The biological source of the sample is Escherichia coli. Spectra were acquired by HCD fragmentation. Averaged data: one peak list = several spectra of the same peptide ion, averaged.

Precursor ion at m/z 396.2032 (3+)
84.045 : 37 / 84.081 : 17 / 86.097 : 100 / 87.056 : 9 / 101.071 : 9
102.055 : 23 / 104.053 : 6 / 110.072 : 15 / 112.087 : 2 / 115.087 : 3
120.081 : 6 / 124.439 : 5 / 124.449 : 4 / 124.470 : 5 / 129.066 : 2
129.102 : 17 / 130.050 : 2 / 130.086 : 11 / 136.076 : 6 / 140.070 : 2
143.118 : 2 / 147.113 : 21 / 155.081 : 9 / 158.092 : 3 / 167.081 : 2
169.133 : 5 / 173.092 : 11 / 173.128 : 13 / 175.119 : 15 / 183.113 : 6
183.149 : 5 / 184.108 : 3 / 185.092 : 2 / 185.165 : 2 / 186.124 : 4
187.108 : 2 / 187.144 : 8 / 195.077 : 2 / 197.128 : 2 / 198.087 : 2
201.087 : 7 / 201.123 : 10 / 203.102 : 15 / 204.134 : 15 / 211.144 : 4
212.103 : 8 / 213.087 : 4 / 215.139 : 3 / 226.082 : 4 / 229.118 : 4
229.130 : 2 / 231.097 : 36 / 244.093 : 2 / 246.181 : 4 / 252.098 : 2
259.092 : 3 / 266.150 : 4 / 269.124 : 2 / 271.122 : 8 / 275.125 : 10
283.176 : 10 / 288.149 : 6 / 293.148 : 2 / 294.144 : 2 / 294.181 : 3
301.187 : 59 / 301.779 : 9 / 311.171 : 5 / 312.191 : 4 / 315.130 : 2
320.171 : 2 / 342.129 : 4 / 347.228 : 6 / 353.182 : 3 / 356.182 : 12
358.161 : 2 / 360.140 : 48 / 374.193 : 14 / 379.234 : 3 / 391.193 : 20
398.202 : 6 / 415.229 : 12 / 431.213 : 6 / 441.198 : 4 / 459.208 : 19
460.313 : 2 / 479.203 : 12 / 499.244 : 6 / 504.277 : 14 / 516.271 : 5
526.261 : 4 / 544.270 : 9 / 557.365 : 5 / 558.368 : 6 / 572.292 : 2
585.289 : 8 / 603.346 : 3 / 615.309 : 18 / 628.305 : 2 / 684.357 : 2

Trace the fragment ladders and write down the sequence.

From precursor m/z 396.2032 and charge 3+, the neutral mass comes to 1185.588 Da.

y fragments, read from the C-terminus, starting with one water and one proton (19.018):
y1 147.113: +128.095 = K
y2 204.134: +57.021 = G
y3 301.187: +97.053 = P
y4 415.229: +114.042 = N
y5 544.270: +129.041 = E
y6 615.309: +71.039 = A
Step from the last y ion to MH+: 571.29 = residues not identified by this step

b ions in order from the N-terminus, measured from a proton (1.007):
b2 231.097: +230.090 = a gap consistent with E + T, or M + V
b3 360.140: +129.043 = E
b4 459.208: +99.068 = V
b5 572.292: +113.084 = L/I

Together the steps give {230.090}EVLAENPGK, with each open stretch written as its mass. Read L as L or I.

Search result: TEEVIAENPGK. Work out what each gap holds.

- TE: calculated 230.090, observed 230.090
The peptide's calculated mass is 1185.588 Da.

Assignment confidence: very high, 99%
Labelled peaks: 84.045 -> imm. E-18, 84.081 -> imm. K-17, 86.097 -> imm. L/I, 87.056 -> imm. N, 102.055 -> imm. E, 129.102 -> y1-18, 130.086 -> y1-17, 147.113 -> y1, 155.081 -> int PG, 173.092 -> int AE-28, 184.108 -> int NP-28, 186.124 -> y2-18, 187.108 -> y2-17, 201.087 -> int AE, 201.123 -> int EV-28, 203.102 -> a2, 204.134 -> y2, 212.103 -> int NP, 213.087 -> b2-18, 226.082 -> int EN-18, 229.118 -> int EV, 231.097 -> b2, 244.093 -> int EN, 259.092 -> int EE, 269.124 -> int NPG, 283.176 -> y3-18, 301.187 -> y3, 315.130 -> int AEN, 342.129 -> b3-18, 358.161 -> int EEV, 360.140 -> b3, 398.202 -> y4-17, 415.229 -> y4, 431.213 -> a4, 441.198 -> b4-18, 459.208 -> b4, 526.261 -> y5-18, 544.270 -> y5, 572.292 -> b5, 615.309 -> y6